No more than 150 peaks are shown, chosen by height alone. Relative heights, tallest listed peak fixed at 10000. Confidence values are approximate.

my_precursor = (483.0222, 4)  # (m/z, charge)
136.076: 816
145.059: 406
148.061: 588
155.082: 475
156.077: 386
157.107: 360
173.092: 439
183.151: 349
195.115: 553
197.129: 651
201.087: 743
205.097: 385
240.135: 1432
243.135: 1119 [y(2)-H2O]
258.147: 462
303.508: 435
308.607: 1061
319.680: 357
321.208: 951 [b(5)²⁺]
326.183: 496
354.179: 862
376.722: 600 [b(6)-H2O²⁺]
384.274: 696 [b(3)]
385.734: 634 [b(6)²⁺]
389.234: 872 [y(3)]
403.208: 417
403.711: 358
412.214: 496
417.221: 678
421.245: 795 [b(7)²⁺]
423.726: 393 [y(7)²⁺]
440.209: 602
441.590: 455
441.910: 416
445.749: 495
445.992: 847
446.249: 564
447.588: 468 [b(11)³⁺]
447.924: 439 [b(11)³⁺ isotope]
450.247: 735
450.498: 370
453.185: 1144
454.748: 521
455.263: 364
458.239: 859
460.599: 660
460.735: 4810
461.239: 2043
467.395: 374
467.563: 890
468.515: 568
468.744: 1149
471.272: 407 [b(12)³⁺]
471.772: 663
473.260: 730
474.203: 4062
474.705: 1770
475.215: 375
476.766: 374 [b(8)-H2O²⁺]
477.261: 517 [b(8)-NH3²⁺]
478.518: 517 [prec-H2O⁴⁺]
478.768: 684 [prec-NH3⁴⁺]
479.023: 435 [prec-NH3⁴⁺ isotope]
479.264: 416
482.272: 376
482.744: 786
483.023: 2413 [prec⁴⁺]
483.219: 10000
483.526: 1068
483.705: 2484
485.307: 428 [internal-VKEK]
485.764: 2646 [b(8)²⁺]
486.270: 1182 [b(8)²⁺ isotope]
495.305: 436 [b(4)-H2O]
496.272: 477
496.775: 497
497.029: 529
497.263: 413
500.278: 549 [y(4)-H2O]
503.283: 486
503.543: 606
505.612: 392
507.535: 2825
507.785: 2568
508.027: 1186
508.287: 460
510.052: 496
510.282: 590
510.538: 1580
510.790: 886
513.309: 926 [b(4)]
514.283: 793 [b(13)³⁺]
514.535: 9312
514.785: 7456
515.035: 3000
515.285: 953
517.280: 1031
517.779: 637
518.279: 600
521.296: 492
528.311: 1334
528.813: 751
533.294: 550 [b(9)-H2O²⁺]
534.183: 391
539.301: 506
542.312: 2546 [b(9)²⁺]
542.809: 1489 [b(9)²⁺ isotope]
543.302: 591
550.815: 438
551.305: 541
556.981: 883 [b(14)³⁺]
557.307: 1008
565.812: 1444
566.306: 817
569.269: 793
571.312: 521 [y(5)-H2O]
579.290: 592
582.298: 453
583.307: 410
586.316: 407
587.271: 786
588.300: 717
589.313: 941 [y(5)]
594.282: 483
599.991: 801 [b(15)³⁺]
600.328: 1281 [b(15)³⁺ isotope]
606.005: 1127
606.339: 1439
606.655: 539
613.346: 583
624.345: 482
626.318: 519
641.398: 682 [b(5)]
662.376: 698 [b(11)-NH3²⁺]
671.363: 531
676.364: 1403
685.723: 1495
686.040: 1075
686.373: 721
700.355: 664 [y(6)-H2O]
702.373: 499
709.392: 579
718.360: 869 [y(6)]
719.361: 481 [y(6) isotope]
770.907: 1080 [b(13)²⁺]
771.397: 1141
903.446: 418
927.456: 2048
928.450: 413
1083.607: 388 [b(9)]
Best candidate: RVKEKEAELKEAEKEL [0.99]
Chemical formula: C83H145N23O29; Theoretical neutral mass: 1928.0579 Da; Matched intensity: 22%; Cleavages seen: 13 of 15; Neutral mass: 1928.060 Da; Stretches of unproven order: R1-K3

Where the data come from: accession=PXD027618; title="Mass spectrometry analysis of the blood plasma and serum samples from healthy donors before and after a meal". Taxon: Homo sapiens. Sample details: material: blood serum; clinical group: healthy; extract: endogenous peptides (below 10 kDa ultrafiltrate, C18 desalted). Protease: none. What were the spectra measured on? Q Exactive HF.